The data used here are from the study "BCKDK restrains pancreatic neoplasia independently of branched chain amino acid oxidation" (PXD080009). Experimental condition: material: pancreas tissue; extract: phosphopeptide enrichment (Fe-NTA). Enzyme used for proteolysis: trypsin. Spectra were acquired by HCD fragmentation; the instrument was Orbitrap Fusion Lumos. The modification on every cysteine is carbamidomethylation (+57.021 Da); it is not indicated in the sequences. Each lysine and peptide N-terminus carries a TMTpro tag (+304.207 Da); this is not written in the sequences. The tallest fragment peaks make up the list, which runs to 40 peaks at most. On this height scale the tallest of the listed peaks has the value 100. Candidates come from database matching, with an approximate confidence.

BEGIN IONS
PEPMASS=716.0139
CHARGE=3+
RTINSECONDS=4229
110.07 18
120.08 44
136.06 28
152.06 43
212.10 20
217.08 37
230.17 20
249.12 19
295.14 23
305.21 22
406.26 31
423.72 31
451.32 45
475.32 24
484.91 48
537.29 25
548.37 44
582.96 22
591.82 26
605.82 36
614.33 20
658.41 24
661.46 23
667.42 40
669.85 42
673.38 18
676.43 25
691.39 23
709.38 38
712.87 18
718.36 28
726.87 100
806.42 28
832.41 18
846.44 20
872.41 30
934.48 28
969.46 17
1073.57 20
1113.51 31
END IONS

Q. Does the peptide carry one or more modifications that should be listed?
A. Negative.

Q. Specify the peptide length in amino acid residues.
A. Length: 15 residues.

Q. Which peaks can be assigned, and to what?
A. b3 at 709.38 | b4 at 846.44 | b4^2 at 423.72 | b6 at 1073.57 | b6^2 at 537.29 | b7^2 at 605.82 | b8^2 at 669.85 | b9^2 at 726.87 | b11^2 at 832.41 | y2-18 at 217.08 | b9-17^2 at 718.36 | imm H at 110.07 | imm F at 120.08 | intact tag at 305.21

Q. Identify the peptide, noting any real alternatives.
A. QFEHLNHQNPNTFES
Certainty: 99%

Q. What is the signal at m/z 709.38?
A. m/z 709.38 = b3; the first 3 residues (QFE), charge 1+.

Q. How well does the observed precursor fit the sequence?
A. m/z calculated: 716.0139. Resulting error: -0.1 ppm.

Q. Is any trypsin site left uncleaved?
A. The peptide contains none.

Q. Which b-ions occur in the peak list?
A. b3, b4, b6, b7, b8, b9 and b11.